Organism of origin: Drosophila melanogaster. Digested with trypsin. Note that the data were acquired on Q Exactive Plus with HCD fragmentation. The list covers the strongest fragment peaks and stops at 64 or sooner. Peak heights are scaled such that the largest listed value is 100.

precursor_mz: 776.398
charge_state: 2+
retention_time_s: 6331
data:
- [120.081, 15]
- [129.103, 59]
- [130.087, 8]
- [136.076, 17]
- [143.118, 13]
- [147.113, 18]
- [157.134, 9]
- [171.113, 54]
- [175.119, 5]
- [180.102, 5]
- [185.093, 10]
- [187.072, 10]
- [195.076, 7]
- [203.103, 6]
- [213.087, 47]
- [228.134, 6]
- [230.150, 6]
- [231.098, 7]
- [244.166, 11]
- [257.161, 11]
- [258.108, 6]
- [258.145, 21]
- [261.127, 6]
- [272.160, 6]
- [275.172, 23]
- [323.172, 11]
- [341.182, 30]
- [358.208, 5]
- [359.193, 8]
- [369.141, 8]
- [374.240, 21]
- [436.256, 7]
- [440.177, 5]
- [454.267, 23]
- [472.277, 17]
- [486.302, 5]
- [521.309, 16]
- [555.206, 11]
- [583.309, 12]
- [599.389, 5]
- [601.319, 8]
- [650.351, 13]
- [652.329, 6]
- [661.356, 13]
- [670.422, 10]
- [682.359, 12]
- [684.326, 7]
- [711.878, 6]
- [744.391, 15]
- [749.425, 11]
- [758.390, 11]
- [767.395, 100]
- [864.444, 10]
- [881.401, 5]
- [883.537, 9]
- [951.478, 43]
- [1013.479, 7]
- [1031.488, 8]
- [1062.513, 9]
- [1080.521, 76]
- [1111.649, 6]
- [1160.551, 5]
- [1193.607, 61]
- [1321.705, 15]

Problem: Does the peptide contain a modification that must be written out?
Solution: Yes (acetylation on the N-terminus).

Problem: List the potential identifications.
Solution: [+42.0106]-STKIESDVEFVQK, strong, 90%

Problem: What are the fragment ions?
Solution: 767.395 -> p-H2O++ | 1080.521 -> y9+ | 1193.607 -> y10+ | 129.103 -> y1-H2O+ | 213.087 -> b2-H2O+ | 951.478 -> y8+ | 341.182 -> b3-H2O+ | 275.172 -> y2+ | 454.267 -> b4-H2O+ | 258.145 -> y2-NH3+ | 374.240 -> y3+ | 147.113 -> y1+ | 472.277 -> b4+ | 521.309 -> y4+ | 1321.705 -> y11+ | 120.081 -> imm(F) | 650.351 -> y5+ | 661.356 -> y11++ | 583.309 -> b5-H2O+ | 257.161 -> y2-H2O+ | 749.425 -> y6+ | 864.444 -> y7+ | 1062.513 -> y9-H2O+ | 130.087 -> y1-NH3+ | 1031.488 -> b9+ | 359.193 -> b3+ | 601.319 -> b5+ | 1013.479 -> b9-H2O+ | 231.098 -> b2+ | 228.134 -> VQ internal | 711.878 -> y12++ | 203.103 -> a2+ | 230.150 -> TK internal | 1160.551 -> b10-H2O+

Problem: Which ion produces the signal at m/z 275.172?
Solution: m/z 275.172 is due to y2+, that is, the last 2 residues (QK), charge 1+.